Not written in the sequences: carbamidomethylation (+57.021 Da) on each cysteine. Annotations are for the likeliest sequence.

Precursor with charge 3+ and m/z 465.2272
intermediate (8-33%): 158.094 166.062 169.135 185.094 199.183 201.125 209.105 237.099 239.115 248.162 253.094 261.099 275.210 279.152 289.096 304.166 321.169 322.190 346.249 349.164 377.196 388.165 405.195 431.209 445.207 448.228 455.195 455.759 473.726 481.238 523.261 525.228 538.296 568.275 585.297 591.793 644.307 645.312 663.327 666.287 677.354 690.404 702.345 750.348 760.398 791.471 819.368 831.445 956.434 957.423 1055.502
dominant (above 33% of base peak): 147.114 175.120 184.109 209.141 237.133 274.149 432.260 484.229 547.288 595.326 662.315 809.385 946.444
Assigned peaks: [(175.120, "y1"), (304.166, "y2"), (432.260, "y3"), (547.288, "y4"), (274.149, "y4 2+"), (662.315, "y5"), (809.385, "y6"), (405.195, "y6 2+"), (946.444, "y7"), (473.726, "y7 2+"), (523.261, "y8 2+"), (591.793, "y9 2+"), (349.164, "b3"), (585.297, "b5"), (158.094, "y1-NH3"), (644.307, "y5-H2O"), (431.209, "b4-NH3"), (184.109, "a2"), (321.169, "a3"), (209.105, "internal AH")]
Top hit: [Delta:H(2)C(2)]-NAHVHFDDKER
Confidence: 85%
PTMs: an acetaldehyde adduct on the N-terminus
Theoretical neutral mass: 1392.6535 Da
Error: +4.5 ppm
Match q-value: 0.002
Order taken from the database: N1-A2

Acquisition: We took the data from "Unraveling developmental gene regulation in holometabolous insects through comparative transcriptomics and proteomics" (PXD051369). Derived from Bombyx mori. Conditions of this sample: material: whole animal; time: egg, freshly laid (white); stage: egg. Protease: trypsin. How were the spectra acquired? On Orbitrap Exploris 480, using HCD.